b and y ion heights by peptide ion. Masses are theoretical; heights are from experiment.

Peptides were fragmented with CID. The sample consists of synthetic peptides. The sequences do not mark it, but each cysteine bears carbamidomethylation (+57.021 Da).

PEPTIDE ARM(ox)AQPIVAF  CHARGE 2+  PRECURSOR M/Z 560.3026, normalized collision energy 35
(166.086 3) "y1"; (237.123 15) "y2"; (336.192 5) "y3"; (392.710 2) "b7^2";
(442.245 37) "b8^2"; (446.218 2) "b4"; (477.763 100) "b9^2"; (546.329 22) "y5";
(574.277 24) "b5"; (784.413 12) "b7"; (883.482 33) "b8"; (954.519 4) "b9"

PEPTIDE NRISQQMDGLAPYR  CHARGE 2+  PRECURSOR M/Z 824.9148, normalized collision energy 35
(435.235 7) "y3"; (506.272 4) "y4"; (676.378 100) "y6"; (791.405 3) "y7";
(858.425 2) "b7"; (922.445 3) "y8"; (973.452 90) "b8"; (1030.474 1) "b9";
(1050.504 3) "y9"; (1143.557 4) "b10"; (1178.562 2) "y10"; (1214.595 15) "b11";
(1265.594 6) "y11"; (1378.678 4) "y12"; (1474.711 4) "b13"

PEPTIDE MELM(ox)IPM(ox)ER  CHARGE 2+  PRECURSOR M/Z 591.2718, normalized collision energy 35
(261.090 17) "b2"; (304.162 2) "y2"; (374.174 12) "b3"; (451.197 2) "y3";
(461.230 49) "y7^2"; (521.210 22) "b4"; (525.752 3) "y8^2"; (548.250 100) "y4";
(634.294 40) "b5"; (661.334 29) "y5"; (731.347 1) "b6"; (808.369 23) "y6";
(878.382 1) "b7"; (921.453 22) "y7"; (1007.425 2) "b8"; (1050.496 2) "y8"

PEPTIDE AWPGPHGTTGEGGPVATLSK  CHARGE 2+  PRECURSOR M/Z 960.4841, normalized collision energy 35
(448.277 2) "y4"; (509.251 1) "b5"; (519.314 3) "y5"; (558.798 3) "y12^2";
(574.760 1) "b12^2"; (618.382 1) "y6"; (646.310 2) "b6"; (701.331 1) "b15^2";
(703.331 1) "b7"; (706.362 2) "y15^2"; (715.435 1) "y7"; (754.889 4) "y16^2";
(772.456 5) "y8"; (783.400 3) "y17^2"; (787.373 1) "b17^2"; (804.379 4) "b8";
(829.478 7) "y9"; (831.926 100) "y18^2"; (843.915 1) "b18^2"; (887.431 2) "b19^2";
(905.426 3) "b9"; (924.966 6) "y19^2"; (1015.542 2) "y11"; (1091.490 2) "b11";
(1116.589 3) "y12"; (1217.637 2) "y13"; (1274.659 4) "y14"; (1401.655 2) "b15";
(1472.692 2) "b16"; (1508.770 1) "y16"; (1565.792 1) "y17"; (1573.739 1) "b17";
(1662.845 1) "y18"; (1686.823 1) "b18"